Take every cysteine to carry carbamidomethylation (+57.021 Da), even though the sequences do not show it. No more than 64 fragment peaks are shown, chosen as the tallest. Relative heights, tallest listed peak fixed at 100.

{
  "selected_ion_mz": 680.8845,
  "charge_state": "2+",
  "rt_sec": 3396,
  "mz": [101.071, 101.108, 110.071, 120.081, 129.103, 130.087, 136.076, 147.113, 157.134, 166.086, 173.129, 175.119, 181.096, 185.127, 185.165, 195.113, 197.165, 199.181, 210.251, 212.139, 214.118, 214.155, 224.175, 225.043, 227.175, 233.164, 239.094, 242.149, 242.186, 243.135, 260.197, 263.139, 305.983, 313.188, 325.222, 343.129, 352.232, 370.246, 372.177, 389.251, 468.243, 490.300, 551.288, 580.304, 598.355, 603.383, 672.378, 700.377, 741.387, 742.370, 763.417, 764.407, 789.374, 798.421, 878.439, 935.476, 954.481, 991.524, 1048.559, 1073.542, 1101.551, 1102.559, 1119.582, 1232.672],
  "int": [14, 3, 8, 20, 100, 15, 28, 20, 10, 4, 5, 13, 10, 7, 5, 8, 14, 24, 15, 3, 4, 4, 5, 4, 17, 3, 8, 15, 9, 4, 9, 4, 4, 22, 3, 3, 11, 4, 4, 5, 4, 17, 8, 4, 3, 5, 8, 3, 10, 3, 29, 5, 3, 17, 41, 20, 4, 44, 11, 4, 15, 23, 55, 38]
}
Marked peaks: y9 = 1119.582, y8 = 991.524, y7 = 878.439, y10 = 1232.672, y6 = 763.417, y9-NH3 = 1102.559, y4 = 490.300, Imm-Q = 101.071, y1 = 175.119, b3-H2O = 352.232, b2 = 242.186, y9-H2O²⁺ = 551.288, prec-NH3²⁺ = 672.378, b2-H2O = 224.175, y5 = 603.383, y3 = 389.251, b3 = 370.246, a1 = 101.108, b5 = 598.355
Leading candidate: KLQLDCITTIR (confidence 99%)
Modifications: only the fixed ones
Monoisotopic mass: 1359.7544 Da
Precursor error: +0.0 ppm
Matched intensity: 40%
Bonds covered: 9 of 10
Organism: Clostridioides difficile
Observed mass: 1359.754 Da
Order not shown by the fragments: T9-I10

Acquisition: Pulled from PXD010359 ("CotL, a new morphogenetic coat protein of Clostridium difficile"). Biological source: Clostridioides difficile 630. Recorded for this sample: strain: 630; material: spores; extract: total spore proteins, urea 8 M. Digest: trypsin. Spectra from Q Exactive HF, fragmentation method HCD.